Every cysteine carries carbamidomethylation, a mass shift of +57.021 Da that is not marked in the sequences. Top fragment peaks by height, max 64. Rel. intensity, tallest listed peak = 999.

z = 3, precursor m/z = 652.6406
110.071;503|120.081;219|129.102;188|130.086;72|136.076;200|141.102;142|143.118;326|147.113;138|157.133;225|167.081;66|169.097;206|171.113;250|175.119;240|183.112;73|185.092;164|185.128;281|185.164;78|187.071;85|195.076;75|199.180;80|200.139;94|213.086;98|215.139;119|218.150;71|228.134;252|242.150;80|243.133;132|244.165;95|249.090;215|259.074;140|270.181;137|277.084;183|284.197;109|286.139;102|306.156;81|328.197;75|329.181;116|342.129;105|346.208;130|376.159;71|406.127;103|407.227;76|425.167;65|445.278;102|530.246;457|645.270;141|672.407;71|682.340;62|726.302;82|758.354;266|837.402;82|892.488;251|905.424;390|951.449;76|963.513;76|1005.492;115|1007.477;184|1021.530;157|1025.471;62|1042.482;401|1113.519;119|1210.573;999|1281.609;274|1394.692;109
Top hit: M[+15.9949]EEGVLAPAHFLDHW[+31.9898]R
Confidence: 0.90
Next best: n/a
Chemical formula: C87H126N24O26S
Calculated monoisotopic mass: 1954.8996 Da
Bond coverage: 12 of 15
Source protein: E3 ubiquitin-protein ligase (LOC118271145, A0A9R0EW96)
Protein's organism: Spodoptera frugiperda
Precursor neutral mass: 1954.900 Da
Stretches of unproven order: M1-E2, G4-V5, H14-W15
Peak labels:
110.071 → Imm-H
120.081 → Imm-F
141.102 → internal-AP-CO
157.133 → internal-LA-CO
169.097 → internal-AP
175.119 → y1
185.128 → internal-LA
187.071 → internal-EG
213.086 → b2-CH4SO
249.090 → a2
259.074 → b2-H2O
270.181 → internal-GVL
277.084 → b2
284.197 → internal-VLA
286.139 → internal-EGV
306.156 → internal-PAH
342.129 → b3-CH4SO
376.159 → y2-NH3
406.127 → b3
530.246 → y3
645.270 → y4
682.340 → b7-CH4SO
758.354 → y5
905.424 → y6
1042.482 → y7
1113.519 → y8
1210.573 → y9
1281.609 → y10
1394.692 → y11

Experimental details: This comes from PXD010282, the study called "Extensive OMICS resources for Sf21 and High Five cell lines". Species listed for the study: Spodoptera frugiperda and Trichoplusia ni. The sample: strain: Sf21; material: cells; extract: tryptic peptides, high pH reversed-phase prefractionated; method: MaxQuant Andromeda peak list, HCD FTMS. Protein cleavage by trypsin. Fragment m/z values are singly charged equivalents where a charge could be assigned, and as recorded otherwise.